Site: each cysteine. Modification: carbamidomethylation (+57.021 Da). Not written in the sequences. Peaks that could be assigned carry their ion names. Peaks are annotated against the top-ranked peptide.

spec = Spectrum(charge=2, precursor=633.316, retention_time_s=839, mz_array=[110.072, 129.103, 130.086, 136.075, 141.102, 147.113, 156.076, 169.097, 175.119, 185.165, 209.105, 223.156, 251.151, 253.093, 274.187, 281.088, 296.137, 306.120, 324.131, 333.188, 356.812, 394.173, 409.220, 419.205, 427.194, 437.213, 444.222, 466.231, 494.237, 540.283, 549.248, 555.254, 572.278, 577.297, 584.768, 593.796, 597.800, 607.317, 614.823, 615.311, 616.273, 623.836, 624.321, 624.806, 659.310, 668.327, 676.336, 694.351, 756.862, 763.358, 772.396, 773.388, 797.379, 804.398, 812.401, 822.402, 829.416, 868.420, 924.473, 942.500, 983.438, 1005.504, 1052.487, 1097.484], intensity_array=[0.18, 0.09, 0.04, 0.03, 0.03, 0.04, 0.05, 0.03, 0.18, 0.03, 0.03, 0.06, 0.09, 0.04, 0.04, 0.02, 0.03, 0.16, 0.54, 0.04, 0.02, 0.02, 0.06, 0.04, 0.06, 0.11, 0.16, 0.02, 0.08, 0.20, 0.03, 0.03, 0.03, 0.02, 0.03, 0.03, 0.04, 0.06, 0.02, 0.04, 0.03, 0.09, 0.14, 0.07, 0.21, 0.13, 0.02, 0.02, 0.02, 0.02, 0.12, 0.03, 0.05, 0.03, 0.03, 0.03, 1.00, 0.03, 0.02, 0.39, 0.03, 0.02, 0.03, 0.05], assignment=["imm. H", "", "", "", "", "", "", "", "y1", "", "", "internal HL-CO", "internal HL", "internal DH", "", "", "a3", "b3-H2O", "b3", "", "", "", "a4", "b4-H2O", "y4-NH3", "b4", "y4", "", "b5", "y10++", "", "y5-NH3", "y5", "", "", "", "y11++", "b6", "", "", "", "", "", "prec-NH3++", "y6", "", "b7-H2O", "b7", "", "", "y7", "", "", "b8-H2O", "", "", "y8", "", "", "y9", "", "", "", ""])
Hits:
1. ADHLGLSQPGDR: 0.99
PTMs: none
Chemical formula: C52H84N18O19
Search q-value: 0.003
Protein match: Aldehyde-alcohol dehydrogenase (VC_2033, Q9KQG5)
Protein positions: 778-789
Cleavage: one end was not made by the enzyme
Order taken from the database: P9-D11

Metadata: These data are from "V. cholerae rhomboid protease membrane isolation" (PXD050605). The biological material was derived from Vibrio cholerae O1 biovar El Tor str. N16961. Proteolytic enzyme: trypsin. Tandem mass spectra were obtained on Orbitrap Fusion Lumos.